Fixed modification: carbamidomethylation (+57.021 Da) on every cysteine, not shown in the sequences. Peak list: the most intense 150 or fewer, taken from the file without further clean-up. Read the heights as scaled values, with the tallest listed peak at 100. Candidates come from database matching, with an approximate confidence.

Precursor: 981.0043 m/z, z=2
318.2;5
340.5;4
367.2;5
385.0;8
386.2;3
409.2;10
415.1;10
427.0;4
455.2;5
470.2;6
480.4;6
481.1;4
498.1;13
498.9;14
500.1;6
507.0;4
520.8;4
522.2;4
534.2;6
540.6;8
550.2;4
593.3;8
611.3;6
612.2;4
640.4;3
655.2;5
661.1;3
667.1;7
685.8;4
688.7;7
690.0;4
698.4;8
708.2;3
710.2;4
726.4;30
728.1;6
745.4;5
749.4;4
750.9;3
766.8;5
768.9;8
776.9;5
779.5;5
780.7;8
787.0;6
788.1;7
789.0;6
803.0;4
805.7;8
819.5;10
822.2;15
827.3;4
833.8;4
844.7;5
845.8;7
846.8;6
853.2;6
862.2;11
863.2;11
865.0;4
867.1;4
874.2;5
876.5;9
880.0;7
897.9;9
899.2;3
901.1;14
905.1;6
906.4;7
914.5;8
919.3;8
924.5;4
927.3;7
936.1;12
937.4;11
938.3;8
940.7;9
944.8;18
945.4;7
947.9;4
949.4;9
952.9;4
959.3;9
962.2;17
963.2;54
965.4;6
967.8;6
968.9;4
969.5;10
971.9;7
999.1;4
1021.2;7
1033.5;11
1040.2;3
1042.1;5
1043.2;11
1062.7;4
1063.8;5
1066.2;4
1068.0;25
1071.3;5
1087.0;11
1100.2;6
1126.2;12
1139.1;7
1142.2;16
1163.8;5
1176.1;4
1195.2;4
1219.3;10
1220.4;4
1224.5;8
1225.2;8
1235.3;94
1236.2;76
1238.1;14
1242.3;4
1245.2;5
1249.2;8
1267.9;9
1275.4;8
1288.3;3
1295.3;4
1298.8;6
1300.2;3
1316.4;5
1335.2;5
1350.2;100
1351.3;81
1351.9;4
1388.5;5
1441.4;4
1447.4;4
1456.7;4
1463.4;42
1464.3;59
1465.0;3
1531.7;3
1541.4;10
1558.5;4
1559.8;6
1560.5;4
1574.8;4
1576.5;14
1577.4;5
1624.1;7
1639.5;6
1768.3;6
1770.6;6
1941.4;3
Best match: LASLLIDPEFAQEMVER
Estimated probability: 99%
Chemical formula: C87H141N21O28S; Precursor error: -1.8 ppm; Explained intensity: 34%; Neutral mass: 1959.994 Da
Marked peaks: b5+ at 498.1 | y4+ at 534.2 | b6-H2O+ at 593.3 | b6+ at 611.3 | b7-H2O+ at 708.2 | b7+ at 726.4 | y7+ at 862.2 | y10+ at 1235.3 | y10+ iso1 at 1236.2 | y11+ at 1350.2 | y11+ iso1 at 1351.3 | y12+ at 1463.4 | b14-NH3+ at 1541.4 | y13+ at 1576.5 | y13+ iso1 at 1577.4 | b15-H2O+ at 1639.5

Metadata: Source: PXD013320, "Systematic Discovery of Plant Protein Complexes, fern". This sample is of Ceratopteris richardii origin. Sample conditions: run type: fraction series; material: frond extract; extract: native extract, size exclusion chromatography. The protein sample was treated with trypsin for digestion. Acquisition was done on Orbitrap Fusion. Fragment tolerance: 0.5 m/z.